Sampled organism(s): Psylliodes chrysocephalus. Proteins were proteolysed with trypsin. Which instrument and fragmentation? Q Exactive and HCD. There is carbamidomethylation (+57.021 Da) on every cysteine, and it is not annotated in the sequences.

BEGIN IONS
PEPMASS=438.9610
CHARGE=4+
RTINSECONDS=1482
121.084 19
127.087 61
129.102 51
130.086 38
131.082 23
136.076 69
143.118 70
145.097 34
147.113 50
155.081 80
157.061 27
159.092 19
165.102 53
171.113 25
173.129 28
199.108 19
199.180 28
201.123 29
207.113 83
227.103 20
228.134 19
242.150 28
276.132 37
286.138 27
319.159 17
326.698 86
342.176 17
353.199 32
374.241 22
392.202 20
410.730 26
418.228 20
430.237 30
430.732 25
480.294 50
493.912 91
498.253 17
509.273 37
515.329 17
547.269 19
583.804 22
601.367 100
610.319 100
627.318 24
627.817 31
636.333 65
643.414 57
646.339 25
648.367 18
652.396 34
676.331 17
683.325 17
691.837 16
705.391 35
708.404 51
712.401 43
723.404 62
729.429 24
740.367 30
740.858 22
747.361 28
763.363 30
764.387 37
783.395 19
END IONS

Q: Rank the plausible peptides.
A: ASDPESHFVHVEVGDK (very high)

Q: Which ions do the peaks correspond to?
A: 147.11 (y1), 319.16 (y3), 418.23 (y4), 547.27 (y5), 646.34 (y6), 783.40 (y7), 392.20 (y7++), 583.80 (y10++), 627.32 (y11++), 691.84 (y12++), 740.37 (y13++), 493.91 (y13+++), 129.10 (y1-H2O), 130.09 (y1-NH3), 683.33 (y12-NH3++), 131.08 (a2), 627.82 (y11++ iso1)

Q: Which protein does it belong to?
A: Thioredoxin domain-containing protein 17 (PSYICH_LOCUS2595, A0A9P0CLM7), residues 60 to 75.

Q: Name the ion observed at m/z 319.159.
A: m/z 319.159 corresponds to y3, i.e. the last 3 residues (GDK), charge 1+.